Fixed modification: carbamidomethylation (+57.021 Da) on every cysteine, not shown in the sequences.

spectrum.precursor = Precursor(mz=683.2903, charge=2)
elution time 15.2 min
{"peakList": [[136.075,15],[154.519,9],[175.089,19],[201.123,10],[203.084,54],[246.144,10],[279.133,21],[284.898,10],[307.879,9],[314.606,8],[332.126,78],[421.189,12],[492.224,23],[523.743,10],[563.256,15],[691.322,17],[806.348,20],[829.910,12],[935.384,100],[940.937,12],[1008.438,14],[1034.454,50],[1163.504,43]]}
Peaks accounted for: y3 421.19, y4 492.22, y5 563.26, y6 691.32, y7 806.35, y8 935.38, y9 1034.45, y10 1163.50, b2 203.08, b3 332.13, a2 175.09
Ranking:
- MAEVEDQAARDM (confident, 99%)
Molecular formula: C53H88N16O22S2 | Precursor error: -2.9 ppm | Share of listed intensity explained: 76% | Cleavages seen: 8 of 11 | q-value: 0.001 | Organism: Mus musculus | Cleavage: one end was not made by the enzyme | Stretches of unproven order: M1-A2, R10-M12

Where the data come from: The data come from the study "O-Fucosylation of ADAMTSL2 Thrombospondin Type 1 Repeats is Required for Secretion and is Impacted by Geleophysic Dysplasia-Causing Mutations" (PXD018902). Sample species: Mus musculus. Enzymatic digestion was performed using chymotrypsin. Instrument: Q Exactive; fragmentation: HCD.